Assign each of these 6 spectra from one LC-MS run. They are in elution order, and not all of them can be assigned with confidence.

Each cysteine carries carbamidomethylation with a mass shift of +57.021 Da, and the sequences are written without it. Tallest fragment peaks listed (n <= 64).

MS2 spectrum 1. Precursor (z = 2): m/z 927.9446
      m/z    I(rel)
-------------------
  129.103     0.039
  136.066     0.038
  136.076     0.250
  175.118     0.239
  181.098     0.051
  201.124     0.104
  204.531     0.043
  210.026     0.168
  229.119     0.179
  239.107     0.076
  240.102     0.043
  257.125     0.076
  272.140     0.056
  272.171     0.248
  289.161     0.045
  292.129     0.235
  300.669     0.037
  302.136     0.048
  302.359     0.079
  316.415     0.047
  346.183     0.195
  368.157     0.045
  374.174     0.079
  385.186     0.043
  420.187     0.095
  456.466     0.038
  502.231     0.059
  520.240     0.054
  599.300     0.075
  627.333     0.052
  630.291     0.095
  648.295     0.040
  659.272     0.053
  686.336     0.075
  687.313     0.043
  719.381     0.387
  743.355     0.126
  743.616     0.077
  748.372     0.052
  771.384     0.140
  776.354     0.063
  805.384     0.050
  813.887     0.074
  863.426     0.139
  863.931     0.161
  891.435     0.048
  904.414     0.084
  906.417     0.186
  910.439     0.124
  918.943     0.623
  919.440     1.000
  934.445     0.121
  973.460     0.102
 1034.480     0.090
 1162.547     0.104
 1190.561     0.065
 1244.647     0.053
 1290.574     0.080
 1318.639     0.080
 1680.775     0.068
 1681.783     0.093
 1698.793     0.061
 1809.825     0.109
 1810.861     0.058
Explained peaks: y1 +R 175.118, y2 +N 289.161, y3 +G 346.183, y14 2+ 813.887, y15 2+ +V 863.426, b2 +EV 229.119, b4 +YQ 520.240, b5 +Q 648.295, b6 +Q 776.354, b7 +Q 904.414, b15 1680.775, y6-NH3 627.333, y8-NH3 771.384, y9-NH3 934.445, y11-NH3 1190.561, y12-NH3 1318.639, y14-NH3 2+ 805.384, b3-H2O 374.174, b4-H2O 502.231, b5-H2O 630.291, a2 201.124, precursor-H2O 2+ 918.943, precursor-NH3 2+ 919.440, internal QQ 257.125, internal YQ 292.129, internal YQQ 420.187, imm. Y 136.076, y15 2+ iso1 863.931, b15 iso1 1681.783
Best hit: EVYQQQQYGSGGR[+28.0313]GNR
Posterior probability: 0.60

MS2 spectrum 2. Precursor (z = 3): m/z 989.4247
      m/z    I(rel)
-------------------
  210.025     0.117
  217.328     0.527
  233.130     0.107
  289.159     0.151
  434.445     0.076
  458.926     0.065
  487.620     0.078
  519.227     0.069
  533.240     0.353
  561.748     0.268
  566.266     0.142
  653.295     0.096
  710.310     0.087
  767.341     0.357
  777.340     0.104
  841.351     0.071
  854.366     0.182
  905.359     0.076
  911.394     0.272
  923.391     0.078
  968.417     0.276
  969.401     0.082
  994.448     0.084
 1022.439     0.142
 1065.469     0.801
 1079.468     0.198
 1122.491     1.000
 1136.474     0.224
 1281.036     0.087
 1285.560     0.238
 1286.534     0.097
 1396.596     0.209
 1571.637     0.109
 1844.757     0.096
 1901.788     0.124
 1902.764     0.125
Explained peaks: y3 +GGR 289.159, y6 +GGY 566.266, y7 +S 653.295, y8 +G 710.310, y9 +G 767.341, y10 +S 854.366, y11 +G 911.394, y12 +G 968.417, y13 +P 1065.469, y13 2+ 533.240, y14 +G 1122.491, y14 2+ 561.748, y15 +Y 1285.560, y29 2+ 1281.036, b10 1022.439, b11 +G 1079.468, b12 +G 1136.474, b14 +PY 1396.596, b18 2+ 841.351, b19 +Y 1844.757, b20 +G 1901.788, a10 994.448
Best hit: SGNFGGSR[+14.0157]NMGGPYGGGNYGPGGSGGSGGYGGR
Posterior probability: 0.80

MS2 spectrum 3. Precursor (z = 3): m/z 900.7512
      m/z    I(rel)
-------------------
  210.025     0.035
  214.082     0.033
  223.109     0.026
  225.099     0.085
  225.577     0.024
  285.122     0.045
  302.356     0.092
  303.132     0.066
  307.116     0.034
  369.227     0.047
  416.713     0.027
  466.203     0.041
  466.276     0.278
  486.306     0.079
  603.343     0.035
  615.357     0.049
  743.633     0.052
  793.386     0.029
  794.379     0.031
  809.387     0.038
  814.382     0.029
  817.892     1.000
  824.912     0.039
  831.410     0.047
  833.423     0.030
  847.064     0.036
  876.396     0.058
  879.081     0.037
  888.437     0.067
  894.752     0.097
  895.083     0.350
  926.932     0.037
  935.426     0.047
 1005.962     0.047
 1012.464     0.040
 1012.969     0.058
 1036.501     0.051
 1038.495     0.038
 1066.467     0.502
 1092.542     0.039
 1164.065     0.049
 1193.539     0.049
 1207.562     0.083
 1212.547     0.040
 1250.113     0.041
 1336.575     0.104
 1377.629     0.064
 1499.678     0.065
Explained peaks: y8 831.410, y9 +G 888.437, y15 1377.629, y17 2+ +SR[+28.0313] 824.912, y21 2+ 1012.969, b20 2+ 935.426, b22 2+ +PG 1012.464, y8-NH3 814.382, precursor-H2O 3+ 894.752, precursor-NH3 3+ 895.083
Best hit: SGRGGNFGFGDSR[+28.0313]GGGGNFGPGPGSNFR
Posterior probability: 0.35

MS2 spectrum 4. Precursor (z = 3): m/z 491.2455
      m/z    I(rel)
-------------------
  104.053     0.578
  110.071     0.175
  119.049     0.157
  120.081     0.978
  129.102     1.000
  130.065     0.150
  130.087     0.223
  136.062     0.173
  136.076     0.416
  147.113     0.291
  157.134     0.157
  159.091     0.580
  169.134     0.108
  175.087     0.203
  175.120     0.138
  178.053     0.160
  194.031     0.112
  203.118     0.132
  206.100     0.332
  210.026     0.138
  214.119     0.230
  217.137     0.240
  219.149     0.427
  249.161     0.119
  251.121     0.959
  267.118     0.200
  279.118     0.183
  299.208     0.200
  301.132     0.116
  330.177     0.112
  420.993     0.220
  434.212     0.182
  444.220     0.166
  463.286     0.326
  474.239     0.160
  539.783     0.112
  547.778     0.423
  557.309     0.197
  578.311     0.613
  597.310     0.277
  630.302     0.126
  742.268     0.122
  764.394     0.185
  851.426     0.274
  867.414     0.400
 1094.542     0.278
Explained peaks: y1 +K 147.113, y4 +TSK 463.286, y5 +D 578.311, y7 +SW[+15.9949] 867.414, y7 2+ 434.212, y10 +GGL 1094.542, y10 2+ 547.778, y11 2+ +V 597.310, b2 +MF 279.118, y1-H2O 129.102, y1-NH3 130.087, a2 251.121, internal VGG 214.119, imm. M 104.053, imm. F 120.081, imm. W 159.091
Best hit: MFVGGLSW[+15.9949]DTSKK
Posterior probability: 0.45

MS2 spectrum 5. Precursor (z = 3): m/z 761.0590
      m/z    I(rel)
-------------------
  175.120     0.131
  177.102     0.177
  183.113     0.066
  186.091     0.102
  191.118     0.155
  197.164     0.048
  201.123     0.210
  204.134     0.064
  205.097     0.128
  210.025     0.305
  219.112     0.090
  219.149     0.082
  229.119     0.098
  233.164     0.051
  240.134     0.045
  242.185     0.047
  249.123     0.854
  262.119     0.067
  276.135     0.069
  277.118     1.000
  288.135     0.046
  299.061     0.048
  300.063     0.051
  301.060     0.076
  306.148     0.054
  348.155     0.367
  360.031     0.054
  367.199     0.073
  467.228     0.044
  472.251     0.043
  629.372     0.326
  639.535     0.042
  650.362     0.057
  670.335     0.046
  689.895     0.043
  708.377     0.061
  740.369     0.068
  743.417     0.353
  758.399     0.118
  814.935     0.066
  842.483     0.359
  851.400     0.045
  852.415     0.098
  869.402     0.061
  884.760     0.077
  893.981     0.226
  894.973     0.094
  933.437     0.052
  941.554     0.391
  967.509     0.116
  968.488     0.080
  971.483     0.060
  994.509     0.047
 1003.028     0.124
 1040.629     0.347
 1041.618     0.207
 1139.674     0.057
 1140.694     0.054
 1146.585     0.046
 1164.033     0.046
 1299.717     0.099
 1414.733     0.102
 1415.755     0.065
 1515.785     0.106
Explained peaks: y1 +R 175.120, y5 629.372, y6 +N 743.417, y7 +V 842.483, y8 +V 941.554, y9 +V 1040.629, y10 +V 1139.674, y11 +C 1299.717, y11 2+ 650.362, y12 +D 1414.733, y13 +T 1515.785, y13 2+ 758.399, y14 2+ +L 814.935, y16 2+ +GT 893.981, y17 2+ +F 967.509, y18 2+ +A 1003.028, b2 +FE 277.118, b3 +A 348.155, y18-NH3 2+ 994.509, a2 249.123, internal FG-CO 177.102, internal AF-CO 191.118, internal FG 205.097, internal AF 219.112, internal AFG 276.135
Best hit: FEAFGTLTDCVVVVNPQTKR
Posterior probability: 0.99
Chemical formula: C101H161N27O31S
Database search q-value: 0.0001
Species: Homo sapiens

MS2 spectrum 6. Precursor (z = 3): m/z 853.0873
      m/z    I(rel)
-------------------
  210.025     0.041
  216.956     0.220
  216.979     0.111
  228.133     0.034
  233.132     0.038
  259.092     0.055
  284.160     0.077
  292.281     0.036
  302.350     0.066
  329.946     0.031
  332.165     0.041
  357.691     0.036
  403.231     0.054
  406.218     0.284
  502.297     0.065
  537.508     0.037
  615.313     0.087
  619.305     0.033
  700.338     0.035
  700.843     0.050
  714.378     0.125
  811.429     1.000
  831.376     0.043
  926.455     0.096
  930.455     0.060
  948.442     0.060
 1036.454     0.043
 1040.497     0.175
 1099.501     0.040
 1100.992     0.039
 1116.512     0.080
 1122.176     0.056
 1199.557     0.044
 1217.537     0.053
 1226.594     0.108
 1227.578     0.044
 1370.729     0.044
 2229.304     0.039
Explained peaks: y3 +LDR 403.231, y4 +V 502.297, y6 +PD 714.378, y6 2+ 357.691, y7 +P 811.429, y7 2+ 406.218, y8 +D 926.455, y9 +N 1040.497, y11 +SV 1226.594, b2 +EE 259.092, b8 930.455, b10 +GE 1116.512, b10-NH3 1099.501, b11-H2O 1199.557, b13-H2O 2+ 700.338, b13-H2O 2+ iso1 700.843
Best hit: EEMEKVLAGETLSVNDPPDVLDR with an M+1 precursor
Posterior probability: 0.90
Chemical formula: C108H178N28O41S
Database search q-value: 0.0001
Species: Homo sapiens

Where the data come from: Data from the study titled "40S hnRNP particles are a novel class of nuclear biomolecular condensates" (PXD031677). Sample from Homo sapiens. Digestion: trypsin.